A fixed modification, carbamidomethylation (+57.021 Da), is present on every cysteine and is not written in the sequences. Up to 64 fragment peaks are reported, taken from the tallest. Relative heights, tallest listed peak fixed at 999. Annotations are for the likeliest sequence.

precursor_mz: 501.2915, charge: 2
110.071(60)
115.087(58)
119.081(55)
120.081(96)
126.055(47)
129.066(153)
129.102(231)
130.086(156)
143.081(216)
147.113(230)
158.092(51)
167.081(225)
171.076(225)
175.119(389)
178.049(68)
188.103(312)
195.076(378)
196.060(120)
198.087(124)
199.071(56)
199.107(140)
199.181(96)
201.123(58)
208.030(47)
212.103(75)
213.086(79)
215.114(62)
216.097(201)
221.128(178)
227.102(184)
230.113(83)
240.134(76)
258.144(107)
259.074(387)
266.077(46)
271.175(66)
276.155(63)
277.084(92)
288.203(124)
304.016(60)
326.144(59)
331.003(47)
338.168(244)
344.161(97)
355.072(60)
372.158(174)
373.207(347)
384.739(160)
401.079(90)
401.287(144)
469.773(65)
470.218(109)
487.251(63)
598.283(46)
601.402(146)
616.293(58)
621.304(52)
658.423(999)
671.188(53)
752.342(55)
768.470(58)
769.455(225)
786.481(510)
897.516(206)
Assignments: 175.119 y1 +R | 288.203 y2 +I | 401.287 y3 +L | 601.402 y5 +VT | 658.423 y6 +G | 786.481 y7 +Q | 216.097 b2 +NT | 158.092 y1-NH3 | 271.175 y2-NH3 | 768.470 y7-H2O | 769.455 y7-NH3 | 384.739 y7-H2O²⁺ | 198.087 b2-H2O | 199.071 b2-NH3 | 326.144 b3-H2O | 188.103 a2 | 240.134 int. GVT-H2O | 258.144 int. GVT
Candidate peptides:
* NTQGVTLIR, probability 99%
PTMs: none
Formula: C42H76N14O14
Theoretical neutral mass: 1000.5665 Da
Precursor mass error: +1.9 ppm
Matched intensity: 40%
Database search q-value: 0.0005

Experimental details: Digestion of the proteins employed trypsin. The measurements used Q Exactive as the mass spectrometer and HCD for fragmentation.